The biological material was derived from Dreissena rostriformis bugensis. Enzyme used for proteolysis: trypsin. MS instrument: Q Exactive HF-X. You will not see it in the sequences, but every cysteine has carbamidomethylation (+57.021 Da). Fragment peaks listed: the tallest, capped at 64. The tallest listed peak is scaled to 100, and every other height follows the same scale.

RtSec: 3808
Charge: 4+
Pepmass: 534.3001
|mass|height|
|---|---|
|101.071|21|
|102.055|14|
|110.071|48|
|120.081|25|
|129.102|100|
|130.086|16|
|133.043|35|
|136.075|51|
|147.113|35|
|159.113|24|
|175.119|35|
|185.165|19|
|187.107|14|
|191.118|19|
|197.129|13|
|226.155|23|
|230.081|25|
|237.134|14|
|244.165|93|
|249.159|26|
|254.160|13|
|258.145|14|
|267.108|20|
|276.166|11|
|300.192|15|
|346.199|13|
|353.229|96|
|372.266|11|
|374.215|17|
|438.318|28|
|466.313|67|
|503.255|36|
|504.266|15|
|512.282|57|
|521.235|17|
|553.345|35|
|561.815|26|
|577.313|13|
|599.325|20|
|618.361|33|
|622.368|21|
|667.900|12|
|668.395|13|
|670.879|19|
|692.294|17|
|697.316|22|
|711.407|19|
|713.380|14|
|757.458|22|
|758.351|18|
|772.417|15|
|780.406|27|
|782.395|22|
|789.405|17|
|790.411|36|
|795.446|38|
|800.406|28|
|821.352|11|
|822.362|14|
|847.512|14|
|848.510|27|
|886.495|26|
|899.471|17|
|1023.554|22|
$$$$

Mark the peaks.
147.113: y1 +K, 244.165: y2 +P, 757.458: y7, 886.495: y8 +E, 1023.554: y9 +H, 512.282: y9++, 561.815: y10++ +V, 618.361: y11++ +I, 667.900: y12++ +V, 711.407: y13++ +S, 254.160: b2 +RP, 353.229: b3 +V, 466.313: b4 +I, 553.345: b5 +S, 713.380: b6 +C, 800.406: b7 +S, 899.471: b8 +V, 129.102: y1-H2O, 130.086: y1-NH3, 226.155: y2-H2O, 237.134: b2-NH3, 782.395: b7-H2O, 438.318: a4, 772.417: a7, 159.113: int. SV-CO, 187.107: int. SV, 197.129: int. PV, 267.108: int. HE, 300.192: int. VIS, 101.071: immonium Q, 102.055: immonium E, 110.071: immonium H, 133.043: immonium C(cam)

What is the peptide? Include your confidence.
{"RPVISCSVIVHEGSQLKPK": "high, 99%"}